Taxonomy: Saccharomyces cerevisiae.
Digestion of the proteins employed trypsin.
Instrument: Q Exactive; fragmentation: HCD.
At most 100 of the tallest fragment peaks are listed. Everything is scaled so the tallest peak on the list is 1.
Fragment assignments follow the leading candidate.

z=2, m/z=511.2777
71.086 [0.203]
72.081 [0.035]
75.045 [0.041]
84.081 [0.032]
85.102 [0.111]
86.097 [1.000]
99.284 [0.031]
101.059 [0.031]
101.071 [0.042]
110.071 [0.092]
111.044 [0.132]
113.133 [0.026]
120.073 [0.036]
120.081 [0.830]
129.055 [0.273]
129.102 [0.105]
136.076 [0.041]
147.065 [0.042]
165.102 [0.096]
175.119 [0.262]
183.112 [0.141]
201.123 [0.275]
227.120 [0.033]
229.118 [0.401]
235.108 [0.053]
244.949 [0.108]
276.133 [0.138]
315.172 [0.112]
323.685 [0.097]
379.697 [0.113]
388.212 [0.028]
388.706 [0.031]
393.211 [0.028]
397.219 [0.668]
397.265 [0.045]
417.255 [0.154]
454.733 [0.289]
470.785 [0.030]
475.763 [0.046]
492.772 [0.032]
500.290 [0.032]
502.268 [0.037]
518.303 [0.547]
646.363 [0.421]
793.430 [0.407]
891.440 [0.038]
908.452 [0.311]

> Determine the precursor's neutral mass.
From (m/z − 1.00728) × 2 we get 1020.541 Da.

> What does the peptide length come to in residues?
8 residues.

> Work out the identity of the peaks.
84.081 immonium K-NH3
86.097 immonium L/I
101.071 immonium Q
120.081 immonium F
175.119 y1
201.123 a2
229.118 b2
276.133 int. FQ
315.172 y5-NH3 2+
323.685 y5 2+
388.212 y6-H2O 2+
388.706 y6-NH3 2+
397.219 y6 2+
417.255 y3
454.733 y7 2+
500.290 y4-H2O
502.268 prec-H2O 2+
518.303 y4
646.363 y5
793.430 y6
908.452 y7

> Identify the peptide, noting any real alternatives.
LDFQTNKR [0.90]

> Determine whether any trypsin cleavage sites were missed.
It contains 1, located after K7.